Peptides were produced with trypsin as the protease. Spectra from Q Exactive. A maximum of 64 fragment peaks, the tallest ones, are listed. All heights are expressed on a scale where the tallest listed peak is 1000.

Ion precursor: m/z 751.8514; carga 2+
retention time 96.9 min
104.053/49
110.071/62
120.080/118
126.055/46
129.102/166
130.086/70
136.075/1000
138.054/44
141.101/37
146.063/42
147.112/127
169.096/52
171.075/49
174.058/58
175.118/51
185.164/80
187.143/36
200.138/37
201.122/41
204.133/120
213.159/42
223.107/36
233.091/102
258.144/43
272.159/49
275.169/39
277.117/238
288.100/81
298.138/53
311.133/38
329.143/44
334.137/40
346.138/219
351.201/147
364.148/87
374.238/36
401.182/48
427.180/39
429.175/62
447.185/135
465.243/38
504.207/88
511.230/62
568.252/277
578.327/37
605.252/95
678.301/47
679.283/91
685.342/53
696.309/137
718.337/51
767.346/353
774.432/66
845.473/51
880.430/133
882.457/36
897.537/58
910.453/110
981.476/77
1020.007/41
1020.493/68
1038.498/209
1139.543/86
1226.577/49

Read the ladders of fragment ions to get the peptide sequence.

The 2+ precursor ion, m/z 751.8514, has neutral mass 1501.688 Da.

The y-ion series, read from the C-terminus, with a start of 19.018 (water plus a proton):
y1 147.112: +128.094 = K
y2 204.133: +57.021 = G
y3 351.201: +147.068 = F
y4 511.230: +160.029 = C(+57.02)
y5 568.252: +57.022 = G
y6 696.309: +128.057 = Q
y7 767.346: +71.037 = A
y8 880.430: +113.084 = L/I
y9 981.476: +101.046 = T
y10 1038.498: +57.022 = G
y11 1139.543: +101.045 = T
y12 1226.577: +87.034 = S
Between the last y ion and the whole peptide (MH+): 276.12 = a mass that would fit E + F

Start at 1.007 (a proton) and follow the b series from the N-terminus:
b2 277.117: +276.110 = a mass that would fit E + F
b3 364.148: +87.031 = S

Sequence with mass gaps: (276.110 Da)STGTLAQGC(cam)FGK. L = Leu or Ile.

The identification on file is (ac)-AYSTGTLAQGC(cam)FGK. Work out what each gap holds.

276.110 = (ac)-AY (calculated 276.111)
Calculated mass 1501.687 Da; observed 1501.688 Da.

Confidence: almost certain, 99%
Fragment annotation: 120.08 [imm. F], 129.10 [y1-H2O], 130.09 [y1-NH3], 136.08 [imm. Y], 147.11 [y1], 204.13 [y2], 272.16 [int(GTL)], 277.12 [b2], 346.14 [b3-H2O], 351.20 [y3], 364.15 [b3], 447.19 [b4-H2O], 504.21 [b5-H2O], 511.23 [y4], 568.25 [y5], 605.25 [b6-H2O], 679.28 [y6-NH3], 696.31 [y6], 718.34 [b7-H2O], 767.35 [y7], 880.43 [y8], 981.48 [y9], 1020.49 [y10-H2O], 1038.50 [y10], 1139.54 [y11], 1226.58 [y12]